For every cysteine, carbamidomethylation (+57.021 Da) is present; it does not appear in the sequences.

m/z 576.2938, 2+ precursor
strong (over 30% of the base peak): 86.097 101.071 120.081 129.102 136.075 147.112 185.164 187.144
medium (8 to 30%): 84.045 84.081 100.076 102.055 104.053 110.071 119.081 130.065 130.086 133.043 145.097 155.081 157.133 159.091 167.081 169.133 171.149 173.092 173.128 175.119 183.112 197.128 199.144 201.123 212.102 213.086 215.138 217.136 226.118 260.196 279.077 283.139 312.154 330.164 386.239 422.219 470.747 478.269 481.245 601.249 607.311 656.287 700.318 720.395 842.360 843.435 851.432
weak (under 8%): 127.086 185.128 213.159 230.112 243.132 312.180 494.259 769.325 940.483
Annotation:
- 147.11: y1
- 260.20: y2
- 478.27: y4
- 607.31: y5
- 720.40: y6
- 851.43: y7
- 173.09: b2
- 129.10: y1-18
- 130.09: y1-17
- 481.25: y8-18(2+)
- 155.08: b2-18
- 283.14: b3-18
- 145.10: a2
- 312.15: internal-LES-18
- 330.16: internal-LES
- 84.05: imm E-18
- 84.08: imm K-17
- 86.10: imm L/I
- 101.07: imm Q
- 102.06: imm E
- 104.05: imm M
Top hit: ATQMLESMIK, probability 99%
PTMs: none
Chemical formula: C48H86N12O16S2
Monoisotopic mass: 1150.5726 Da
Precursor error: +0.4 ppm
Bond coverage: 7 of 9
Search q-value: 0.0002
From protein: Pyruvate kinase PKM (PKM, P14618)
Residues: 327-336
Organism: Homo sapiens
Precursor neutral mass: 1150.573 Da
Residues whose order the peaks leave open: A1-T2, S7-M8

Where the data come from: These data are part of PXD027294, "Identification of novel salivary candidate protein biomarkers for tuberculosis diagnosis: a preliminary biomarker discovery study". The sample was sourced from Homo sapiens. Conditions of this sample: material: saliva. Proteolytic enzyme: trypsin. The instrument was Q Exactive, and the fragmentation method was HCD.